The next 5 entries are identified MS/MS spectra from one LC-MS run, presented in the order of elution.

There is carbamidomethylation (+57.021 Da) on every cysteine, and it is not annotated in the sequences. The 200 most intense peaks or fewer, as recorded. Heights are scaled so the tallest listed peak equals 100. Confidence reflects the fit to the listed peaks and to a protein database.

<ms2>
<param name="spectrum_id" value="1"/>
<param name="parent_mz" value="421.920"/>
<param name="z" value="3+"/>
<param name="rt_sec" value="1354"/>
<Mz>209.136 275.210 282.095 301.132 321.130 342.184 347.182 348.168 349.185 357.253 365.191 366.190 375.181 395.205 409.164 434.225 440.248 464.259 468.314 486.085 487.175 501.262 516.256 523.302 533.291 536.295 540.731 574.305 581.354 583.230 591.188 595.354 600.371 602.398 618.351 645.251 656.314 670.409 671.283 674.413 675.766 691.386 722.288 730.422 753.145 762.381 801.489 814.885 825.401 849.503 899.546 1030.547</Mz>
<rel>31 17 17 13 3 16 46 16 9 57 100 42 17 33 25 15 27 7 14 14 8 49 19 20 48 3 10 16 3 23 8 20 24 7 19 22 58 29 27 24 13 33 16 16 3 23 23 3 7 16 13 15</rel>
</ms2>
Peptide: HNIVSLDKPLK
Reliability: 0.85
Modifications: none
Backbone bonds with an ion: 4 of 10
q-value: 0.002
Protein match: Histidine kinase (SAMN05444388_11853, A0A1M5VMI7)
Observed mass: 1262.738 Da
Fragment matches:
ion	m/z
b3	365.191
y3	357.253
b5-H2O	533.291
b3-H2O	347.182
y5	600.371
b7-NH3	762.381
b3-NH3	348.168
y4-NH3	468.314
y8	899.546
b4	464.259

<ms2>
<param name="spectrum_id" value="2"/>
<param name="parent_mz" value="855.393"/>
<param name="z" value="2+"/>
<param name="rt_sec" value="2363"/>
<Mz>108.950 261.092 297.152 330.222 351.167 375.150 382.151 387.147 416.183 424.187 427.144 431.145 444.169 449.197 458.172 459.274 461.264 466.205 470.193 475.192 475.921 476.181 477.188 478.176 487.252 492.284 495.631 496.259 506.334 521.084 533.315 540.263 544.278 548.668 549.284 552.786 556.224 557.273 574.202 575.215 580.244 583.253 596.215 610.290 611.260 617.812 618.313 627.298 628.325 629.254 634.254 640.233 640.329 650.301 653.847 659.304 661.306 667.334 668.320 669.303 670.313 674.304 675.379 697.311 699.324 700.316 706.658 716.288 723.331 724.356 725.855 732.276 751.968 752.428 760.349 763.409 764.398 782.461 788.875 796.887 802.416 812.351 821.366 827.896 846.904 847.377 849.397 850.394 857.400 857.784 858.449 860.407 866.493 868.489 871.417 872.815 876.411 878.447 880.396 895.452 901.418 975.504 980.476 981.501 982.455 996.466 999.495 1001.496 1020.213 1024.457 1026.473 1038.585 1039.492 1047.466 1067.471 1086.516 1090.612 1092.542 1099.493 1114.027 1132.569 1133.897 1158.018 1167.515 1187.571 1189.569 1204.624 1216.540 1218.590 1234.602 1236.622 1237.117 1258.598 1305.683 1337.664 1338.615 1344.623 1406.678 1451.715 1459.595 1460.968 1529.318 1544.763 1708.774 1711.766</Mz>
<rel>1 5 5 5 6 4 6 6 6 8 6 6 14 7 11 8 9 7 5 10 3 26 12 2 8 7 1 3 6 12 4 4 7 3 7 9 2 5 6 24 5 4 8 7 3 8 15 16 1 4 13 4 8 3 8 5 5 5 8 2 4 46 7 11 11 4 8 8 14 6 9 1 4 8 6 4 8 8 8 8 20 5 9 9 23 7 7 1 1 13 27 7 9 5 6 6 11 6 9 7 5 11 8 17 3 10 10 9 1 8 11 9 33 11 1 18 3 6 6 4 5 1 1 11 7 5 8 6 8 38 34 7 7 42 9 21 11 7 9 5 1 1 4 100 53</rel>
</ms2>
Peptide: MENTPIFFADGENPK
Reliability: 0.90
Modifications: none
Backbone bonds with an ion: 7 of 14
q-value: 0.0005
Observed mass: 1708.771 Da
Fragment matches:
ion	m/z
y11	1234.602
b4	476.181
b4+i	477.188
b4-H2O	458.172
y9	1024.457
y11(2+)	617.812
y12(2+)	668.320
y4	487.252
y5	544.278
b2	261.092
y6	659.304
b6-NH3	669.303

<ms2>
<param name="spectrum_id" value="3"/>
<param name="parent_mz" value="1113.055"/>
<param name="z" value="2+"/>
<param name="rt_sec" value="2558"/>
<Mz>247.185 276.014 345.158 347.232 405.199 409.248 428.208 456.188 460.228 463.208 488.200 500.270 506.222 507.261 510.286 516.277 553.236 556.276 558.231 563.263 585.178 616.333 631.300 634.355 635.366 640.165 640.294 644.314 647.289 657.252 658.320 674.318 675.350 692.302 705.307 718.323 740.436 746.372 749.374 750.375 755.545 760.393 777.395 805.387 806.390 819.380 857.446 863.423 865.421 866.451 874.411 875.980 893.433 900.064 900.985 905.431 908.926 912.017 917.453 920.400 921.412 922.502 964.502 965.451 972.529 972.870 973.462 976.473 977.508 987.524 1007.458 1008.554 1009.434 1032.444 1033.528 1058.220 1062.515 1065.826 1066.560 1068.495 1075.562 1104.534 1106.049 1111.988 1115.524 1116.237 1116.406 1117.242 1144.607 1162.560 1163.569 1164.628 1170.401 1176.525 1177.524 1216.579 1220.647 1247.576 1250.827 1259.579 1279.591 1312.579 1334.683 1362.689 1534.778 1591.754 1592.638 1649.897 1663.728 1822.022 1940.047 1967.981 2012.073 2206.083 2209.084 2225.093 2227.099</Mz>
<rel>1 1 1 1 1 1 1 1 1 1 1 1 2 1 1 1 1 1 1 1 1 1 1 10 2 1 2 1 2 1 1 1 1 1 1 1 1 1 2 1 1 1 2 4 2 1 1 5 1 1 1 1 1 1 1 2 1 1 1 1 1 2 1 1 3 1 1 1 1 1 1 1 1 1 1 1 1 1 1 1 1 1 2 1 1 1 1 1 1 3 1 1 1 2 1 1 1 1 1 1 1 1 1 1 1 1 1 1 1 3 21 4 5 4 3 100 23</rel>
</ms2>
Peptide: WAFTGEISNGVTVNDPQYVK
Reliability: 0.90
Modifications: none
Backbone bonds with an ion: 10 of 19
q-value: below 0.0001
Protein match: Phosphate-selective porin O and P (SAMN05444388_11164, A0A1M7EWZ4)
Observed mass: 2224.095 Da
Fragment matches:
ion	m/z
precursor	2225.093
y5	634.355
y7	863.423
b7	805.387
y18	1967.981
b11	1162.560
a7	777.395
y6	749.374
b7+i	806.390
b8-H2O	874.411
b15	1591.754
b6	692.302
y3	409.248
b3	405.199
b11+i	1163.569
b13	1362.689
y6+i	750.375
precursor-NH3(2+)	1104.534
y10-H2O	1144.607
b5	563.263

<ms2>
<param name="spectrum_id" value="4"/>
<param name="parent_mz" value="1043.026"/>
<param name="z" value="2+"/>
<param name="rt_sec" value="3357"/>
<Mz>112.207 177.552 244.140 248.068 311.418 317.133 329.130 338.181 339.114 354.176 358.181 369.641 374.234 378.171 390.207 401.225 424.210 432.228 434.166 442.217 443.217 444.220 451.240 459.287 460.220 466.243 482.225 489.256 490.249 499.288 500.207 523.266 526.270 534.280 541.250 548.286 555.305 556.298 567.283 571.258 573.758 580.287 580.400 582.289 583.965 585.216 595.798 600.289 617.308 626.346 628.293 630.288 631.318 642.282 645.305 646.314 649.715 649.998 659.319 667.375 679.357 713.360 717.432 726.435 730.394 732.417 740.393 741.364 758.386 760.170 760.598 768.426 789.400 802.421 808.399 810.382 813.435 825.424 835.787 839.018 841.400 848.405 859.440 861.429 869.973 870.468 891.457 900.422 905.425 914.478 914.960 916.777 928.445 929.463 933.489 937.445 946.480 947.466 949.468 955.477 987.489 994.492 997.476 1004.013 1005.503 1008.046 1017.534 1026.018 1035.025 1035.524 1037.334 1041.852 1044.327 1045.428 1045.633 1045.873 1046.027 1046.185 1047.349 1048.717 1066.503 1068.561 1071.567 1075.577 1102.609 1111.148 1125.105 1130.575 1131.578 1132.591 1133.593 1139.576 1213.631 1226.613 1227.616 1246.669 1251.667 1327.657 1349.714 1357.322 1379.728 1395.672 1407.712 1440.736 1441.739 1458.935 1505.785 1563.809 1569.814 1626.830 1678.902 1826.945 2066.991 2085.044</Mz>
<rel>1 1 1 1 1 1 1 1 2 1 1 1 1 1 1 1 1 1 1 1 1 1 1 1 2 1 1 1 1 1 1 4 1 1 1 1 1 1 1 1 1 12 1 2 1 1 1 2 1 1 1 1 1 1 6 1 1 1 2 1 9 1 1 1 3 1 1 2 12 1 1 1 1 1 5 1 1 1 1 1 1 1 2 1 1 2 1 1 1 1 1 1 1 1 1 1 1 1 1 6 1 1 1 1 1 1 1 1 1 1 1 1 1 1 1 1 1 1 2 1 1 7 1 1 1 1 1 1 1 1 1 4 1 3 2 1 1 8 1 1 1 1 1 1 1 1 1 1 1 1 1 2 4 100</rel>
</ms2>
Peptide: VCSLGQITSALFEVGGQYR
Reliability: 0.99
Modifications: only the fixed ones
Backbone bonds with an ion: 14 of 18
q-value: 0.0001
Observed mass: 2084.037 Da
Fragment matches:
ion	m/z
precursor	2085.044
b7	758.386
y5	580.287
y6	679.357
y12	1327.657
y9	1068.561
y8	955.477
b6	645.305
y7	808.399
y10	1139.576
y4	523.266
y11	1226.613
a7	730.394
b8	859.440
y16(2+)+i	870.468
y11+i	1227.616
b4	460.220
b7-NH3	741.364
y13	1440.736
y2	338.181
b9-H2O	928.445
y16(2+)	869.973
b14	1505.785
b7-H2O	740.393
y8-H2O	937.445
y3	466.243
y13+i	1441.739
b11	1130.575
y9-NH3(2+)	526.270
y15(2+)	813.435
a4	432.228
b4-H2O	442.217
b3-H2O	329.130
b11+i	1131.578
int. LFE	390.207
b9	946.480
a6	617.308
b6+i	646.314

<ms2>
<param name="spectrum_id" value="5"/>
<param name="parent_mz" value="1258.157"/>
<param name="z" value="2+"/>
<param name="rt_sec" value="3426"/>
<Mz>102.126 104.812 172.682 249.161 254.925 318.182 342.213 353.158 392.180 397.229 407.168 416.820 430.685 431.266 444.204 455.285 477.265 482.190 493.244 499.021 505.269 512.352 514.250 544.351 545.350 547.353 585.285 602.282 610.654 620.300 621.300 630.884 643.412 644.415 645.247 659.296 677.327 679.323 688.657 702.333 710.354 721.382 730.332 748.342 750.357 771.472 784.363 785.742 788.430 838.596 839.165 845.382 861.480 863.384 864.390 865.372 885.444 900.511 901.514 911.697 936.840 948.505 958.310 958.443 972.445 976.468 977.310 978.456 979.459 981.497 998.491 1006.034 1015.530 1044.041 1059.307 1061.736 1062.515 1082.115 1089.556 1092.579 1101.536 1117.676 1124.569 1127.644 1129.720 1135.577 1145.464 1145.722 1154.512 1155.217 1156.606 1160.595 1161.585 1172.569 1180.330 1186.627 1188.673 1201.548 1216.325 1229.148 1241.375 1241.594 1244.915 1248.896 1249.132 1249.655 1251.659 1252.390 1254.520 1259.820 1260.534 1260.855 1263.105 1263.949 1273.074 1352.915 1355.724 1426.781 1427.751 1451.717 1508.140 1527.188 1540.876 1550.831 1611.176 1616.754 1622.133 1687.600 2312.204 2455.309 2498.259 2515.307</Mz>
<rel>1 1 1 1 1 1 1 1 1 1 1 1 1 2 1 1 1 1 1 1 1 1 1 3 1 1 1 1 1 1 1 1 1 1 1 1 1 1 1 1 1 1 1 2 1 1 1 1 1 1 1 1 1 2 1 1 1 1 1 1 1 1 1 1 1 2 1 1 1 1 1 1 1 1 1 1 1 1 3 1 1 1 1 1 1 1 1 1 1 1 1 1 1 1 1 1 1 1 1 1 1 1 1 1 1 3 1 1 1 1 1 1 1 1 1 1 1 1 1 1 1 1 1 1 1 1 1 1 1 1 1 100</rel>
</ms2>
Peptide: IDYIDGADILANNNIEQVILNGK
Reliability: 0.90
Modifications: none
Backbone bonds with an ion: 16 of 22
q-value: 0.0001
Observed mass: 2514.299 Da
Fragment matches:
ion	m/z
precursor-NH3(2+)	1249.655
b10	1089.556
y5	544.351
b9	976.468
b8	863.384
y4	431.266
y8	900.511
y3	318.182
y5+i	545.350
y7	771.472
b8+i	864.390
y19(2+)	1006.034
b5	620.300
b21	2312.204
y18(2+)	948.505
b6	677.327
b3	392.180
y10	1127.644
y12	1355.724
y6	643.412
y13	1426.781
b11	1160.595
b6-H2O	659.296
b4	505.269
b5-H2O	602.282
y6+i	644.415
y21-NH3(2+)	1135.577
y8+i	901.514
b9-H2O	958.443
b8-H2O	845.382
b5+i	621.300

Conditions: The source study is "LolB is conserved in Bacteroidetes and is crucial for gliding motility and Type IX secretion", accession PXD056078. The sample was obtained from Flavobacterium johnsoniae. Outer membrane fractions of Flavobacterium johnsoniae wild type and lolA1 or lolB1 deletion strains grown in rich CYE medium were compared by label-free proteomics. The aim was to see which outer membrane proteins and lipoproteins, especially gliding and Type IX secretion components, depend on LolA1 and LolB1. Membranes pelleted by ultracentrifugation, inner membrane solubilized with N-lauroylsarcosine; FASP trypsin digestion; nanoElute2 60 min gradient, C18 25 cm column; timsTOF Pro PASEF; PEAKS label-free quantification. Cleavage enzyme: trypsin. The measurements were made on timsTOF Pro.